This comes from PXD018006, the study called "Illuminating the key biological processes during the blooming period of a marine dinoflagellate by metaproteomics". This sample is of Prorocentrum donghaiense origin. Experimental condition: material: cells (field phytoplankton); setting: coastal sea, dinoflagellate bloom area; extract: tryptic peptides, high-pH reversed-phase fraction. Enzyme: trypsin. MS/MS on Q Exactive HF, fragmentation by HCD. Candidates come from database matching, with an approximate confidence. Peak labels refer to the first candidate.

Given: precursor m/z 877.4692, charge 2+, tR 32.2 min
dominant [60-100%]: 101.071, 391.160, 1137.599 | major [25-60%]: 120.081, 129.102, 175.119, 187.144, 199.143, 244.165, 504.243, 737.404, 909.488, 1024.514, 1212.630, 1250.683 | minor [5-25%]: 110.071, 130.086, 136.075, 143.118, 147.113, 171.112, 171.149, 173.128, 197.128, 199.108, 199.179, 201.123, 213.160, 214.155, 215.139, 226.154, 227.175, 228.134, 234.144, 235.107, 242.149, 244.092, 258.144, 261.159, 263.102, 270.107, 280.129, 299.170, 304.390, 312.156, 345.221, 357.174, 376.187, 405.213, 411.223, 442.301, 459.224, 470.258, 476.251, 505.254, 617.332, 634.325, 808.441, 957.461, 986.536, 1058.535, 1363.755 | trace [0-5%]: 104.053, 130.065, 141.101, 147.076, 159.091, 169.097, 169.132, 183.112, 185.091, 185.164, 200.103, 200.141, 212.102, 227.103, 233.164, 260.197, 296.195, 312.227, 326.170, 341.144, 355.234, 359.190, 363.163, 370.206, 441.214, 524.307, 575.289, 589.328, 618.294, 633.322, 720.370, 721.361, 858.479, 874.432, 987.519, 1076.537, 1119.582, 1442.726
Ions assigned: 175.119 = y1 +R, 345.221 = y3 +AV, 737.404 = y7, 808.441 = y8 +A, 909.488 = y9 +T, 1024.514 = y10 +D, 1137.599 = y11 +I, 1250.683 = y12 +I, 1363.755 = y13 +I, 263.102 = b2 +FD, 391.160 = b3 +Q, 504.243 = b4 +I, 617.332 = b5 +I, 720.370 = y7-NH3, 1119.582 = y11-H2O, 235.107 = a2, 363.163 = a3, 476.251 = a4, 141.101 = internal-AP-CO, 143.118 = internal-AV-CO, 169.097 = internal-AP, 171.112 = internal-AV, 199.108 = internal-PT, 199.179 = internal-II-CO, 214.155 = internal-QI-CO, 227.175 = internal-II, 242.149 = internal-QI, 244.092 = internal-DQ, 355.234 = internal-QII, 357.174 = internal-DQI, 470.258 = internal-DQII, 101.071 = imm Q, 110.071 = imm H, 120.081 = imm F
Ranked matches:
  FDQIIIDTAPTGHAVR: 99%
Elemental formula: C78H124N22O24
Intensity explained: 57%
Cleavages seen: 10 of 15
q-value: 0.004
Protein match: AAA+ ATPase domain-containing protein (PCOR1329_LOCUS37376, A0ABN9TB58)
Protein positions: 573-588